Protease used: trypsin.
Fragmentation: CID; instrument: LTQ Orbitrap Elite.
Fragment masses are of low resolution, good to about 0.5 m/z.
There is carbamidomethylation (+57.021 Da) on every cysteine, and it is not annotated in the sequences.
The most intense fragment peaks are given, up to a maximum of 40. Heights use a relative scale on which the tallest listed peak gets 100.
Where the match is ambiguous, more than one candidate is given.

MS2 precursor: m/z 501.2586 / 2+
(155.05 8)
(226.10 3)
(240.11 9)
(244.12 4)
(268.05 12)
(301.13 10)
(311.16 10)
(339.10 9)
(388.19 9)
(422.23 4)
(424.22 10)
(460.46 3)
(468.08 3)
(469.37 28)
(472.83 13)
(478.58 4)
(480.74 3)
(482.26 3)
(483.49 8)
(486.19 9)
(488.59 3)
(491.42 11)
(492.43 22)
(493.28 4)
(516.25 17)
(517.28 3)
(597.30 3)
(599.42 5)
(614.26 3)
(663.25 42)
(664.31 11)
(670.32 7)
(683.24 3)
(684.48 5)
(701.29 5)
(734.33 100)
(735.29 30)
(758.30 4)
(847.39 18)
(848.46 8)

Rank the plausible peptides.
GPIAM[+15.9949]QSGPK
Confidence: 99%
Alternative assignments: nothing close

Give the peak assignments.
734.33: y7 | 663.25: y6 | 735.29: y7 13C | 492.43: precursor-H2O 2+ | 847.39: y8 | 516.25: y5 | 472.83: y9 2+ | 268.05: b3 | 664.31: y6 13C | 301.13: y3 | 424.22: y8 2+ | 311.16: a4 | 240.11: a3 | 388.19: y4 | 339.10: b4 | 486.19: b5 | 155.05: b2 | 848.46: y8 13C | 701.29: b7 | 758.30: b8 | 244.12: y2 | 517.28: y5 13C | 614.26: b6 | 226.10: y2-H2O | 597.30: b6-NH3 | 683.24: b7-H2O

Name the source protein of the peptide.
B-lymphocyte antigen CD20 (MS4A1, P11836), residues 19 to 28.